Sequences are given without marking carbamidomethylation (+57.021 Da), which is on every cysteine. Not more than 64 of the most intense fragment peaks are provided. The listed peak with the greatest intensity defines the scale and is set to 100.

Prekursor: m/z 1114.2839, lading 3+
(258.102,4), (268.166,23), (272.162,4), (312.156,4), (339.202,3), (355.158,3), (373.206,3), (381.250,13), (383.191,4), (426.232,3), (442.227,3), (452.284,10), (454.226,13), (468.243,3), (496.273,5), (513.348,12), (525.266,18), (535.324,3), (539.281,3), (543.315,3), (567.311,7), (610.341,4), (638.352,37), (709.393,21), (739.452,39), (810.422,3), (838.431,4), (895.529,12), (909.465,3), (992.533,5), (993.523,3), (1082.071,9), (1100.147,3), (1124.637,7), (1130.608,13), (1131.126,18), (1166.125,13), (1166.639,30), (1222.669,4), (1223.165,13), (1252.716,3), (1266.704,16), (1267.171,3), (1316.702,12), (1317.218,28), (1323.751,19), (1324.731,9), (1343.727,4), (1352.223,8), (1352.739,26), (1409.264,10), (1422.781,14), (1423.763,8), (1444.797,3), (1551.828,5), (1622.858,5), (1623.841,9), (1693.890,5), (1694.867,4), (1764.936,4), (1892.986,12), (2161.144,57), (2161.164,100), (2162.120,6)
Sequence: AADPVALATSIAVPAVEAAAEVAQTQGVPEPLKR 0.90
Modifications: none
Precursor error: +7.8 ppm
Share of listed intensity explained: 58%
Cleavages seen: 22 of 33
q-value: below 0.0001
Organism: Sordaria macrospora
Order not fixed by the main ion series: A1-D3, P14-E17, T25-Q26, G27-V28, P29-E30, P31-R34
Fragment ions: 258.10 [b(3)], 268.17 [PVA internal], 339.20 [AVPA internal], 355.16 [b(4)], 373.21 [LATS internal], 383.19 [ADPV internal], 426.23 [a(5)], 452.28 [PVALA internal], 454.23 [b(5)], 468.24 [PAVEA internal], 513.35 [y(4)], 525.27 [b(6)], 539.28 [PAVEAA internal], 638.35 [b(7)], 709.39 [b(8)], 739.45 [y(6)], 810.42 [b(9)], 895.53 [y(8)], 992.53 [b(11)-H2O], 1124.64 [y(10)], 1130.61 [y(22)++], 1166.13 [y(23)++], 1222.67 [y(24)++], 1252.72 [y(11)], 1316.70 [y(26)++], 1323.75 [y(12)], 1343.73 [y(27)-NH3++], 1352.22 [y(27)++], 1422.78 [y(13)], 1551.83 [y(14)], 1622.86 [y(15)], 1693.89 [y(16)], 1764.94 [y(17)], 2161.16 [y(21)]

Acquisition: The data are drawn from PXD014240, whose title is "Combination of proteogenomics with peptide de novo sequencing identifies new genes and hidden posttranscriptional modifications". The sample originates from Sordaria macrospora. Sample conditions: strain: R19027 (wild type); genotype: wild type; genome: PRJNA391581; material: mycelium; time: 7 days; medium: BMM liquid medium; method: trypsin digestion, pH 8. Enzyme used for proteolysis: trypsin.